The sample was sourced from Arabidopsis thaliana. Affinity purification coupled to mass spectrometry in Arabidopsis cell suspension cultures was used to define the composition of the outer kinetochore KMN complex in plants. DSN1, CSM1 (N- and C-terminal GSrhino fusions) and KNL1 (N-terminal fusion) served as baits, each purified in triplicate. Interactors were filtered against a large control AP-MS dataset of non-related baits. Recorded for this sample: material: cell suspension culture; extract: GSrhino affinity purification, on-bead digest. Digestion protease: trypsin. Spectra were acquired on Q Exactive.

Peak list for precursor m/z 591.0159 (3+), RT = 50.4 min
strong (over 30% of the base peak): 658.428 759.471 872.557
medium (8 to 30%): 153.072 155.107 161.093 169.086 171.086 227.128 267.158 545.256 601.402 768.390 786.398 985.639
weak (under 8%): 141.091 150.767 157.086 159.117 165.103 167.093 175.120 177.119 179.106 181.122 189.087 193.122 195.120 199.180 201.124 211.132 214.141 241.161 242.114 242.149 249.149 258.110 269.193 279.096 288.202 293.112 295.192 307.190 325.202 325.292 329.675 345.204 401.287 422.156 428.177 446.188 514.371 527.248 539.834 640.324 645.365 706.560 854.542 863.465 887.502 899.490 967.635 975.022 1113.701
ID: TSAADVLQLLTGSLLLR
Probability correct: 99%
Competing matches: n/a
PTMs: none
Molecular formula: C78H139N21O25
Theoretical neutral mass: 1770.0251 Da
Precursor error: +0.4 ppm
Share of listed intensity explained: 62%
Bonds covered: 13 of 16
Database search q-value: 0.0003
From protein: Pumilio homolog 24 (APUM24, Q9LRZ3)
Residues: 296-312
Species: Arabidopsis thaliana
Neutral mass: 1770.026 Da
Order taken from the database: T1-S2, A3-D5
Fragment ions:
y1	175.120
y2	288.202
y3	401.287
y4	514.371
y5	601.402
y6	658.428
y7	759.471
y8	872.557
y9	985.639
y10	1113.701
b2	189.087
b5	446.188
b6	545.256
b8	786.398
b9	899.490
y8-H2O	854.542
y9-H2O	967.635
b3-H2O	242.114
b5-H2O	428.177
b6-H2O	527.248
b7-H2O	640.324
b8-H2O	768.390
a2	161.093
SL internal	201.124
LQ internal	242.149
AAD internal	258.110